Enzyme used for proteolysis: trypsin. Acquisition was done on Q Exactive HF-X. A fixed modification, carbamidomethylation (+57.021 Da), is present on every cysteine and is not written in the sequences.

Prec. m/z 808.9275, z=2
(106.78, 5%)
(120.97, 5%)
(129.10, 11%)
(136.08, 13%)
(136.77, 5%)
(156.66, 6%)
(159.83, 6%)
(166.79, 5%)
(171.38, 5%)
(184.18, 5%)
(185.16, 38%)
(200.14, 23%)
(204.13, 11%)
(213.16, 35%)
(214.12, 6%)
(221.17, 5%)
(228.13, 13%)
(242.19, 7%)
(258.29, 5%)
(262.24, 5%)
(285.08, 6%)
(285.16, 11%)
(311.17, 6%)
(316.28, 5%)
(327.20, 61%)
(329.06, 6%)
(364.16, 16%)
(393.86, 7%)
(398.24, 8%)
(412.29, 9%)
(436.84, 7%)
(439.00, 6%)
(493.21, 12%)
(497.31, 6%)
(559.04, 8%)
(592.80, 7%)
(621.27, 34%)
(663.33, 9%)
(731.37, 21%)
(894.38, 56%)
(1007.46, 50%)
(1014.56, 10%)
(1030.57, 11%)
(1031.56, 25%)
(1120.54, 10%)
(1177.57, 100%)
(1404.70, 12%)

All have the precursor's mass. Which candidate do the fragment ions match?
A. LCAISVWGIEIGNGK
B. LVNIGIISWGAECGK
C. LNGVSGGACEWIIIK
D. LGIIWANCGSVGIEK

B = LVNIGIISWGAECGK.

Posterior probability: 99%
Fragment matches: 129.10 is y1-H2O+; 185.16 is a2+; 200.14 is int NI-CO; 204.13 is y2+; 213.16 is b2+; 214.12 is int VN; 228.13 is int NI; 285.16 is int NIG; 327.20 is b3+; 364.16 is y3+; 398.24 is int NIGI; 493.21 is y4+; 497.31 is b5+; 621.27 is y6+; 894.38 is y8+; 1007.46 is y9+; 1120.54 is y10+; 1177.57 is y11+; 1404.70 is y13+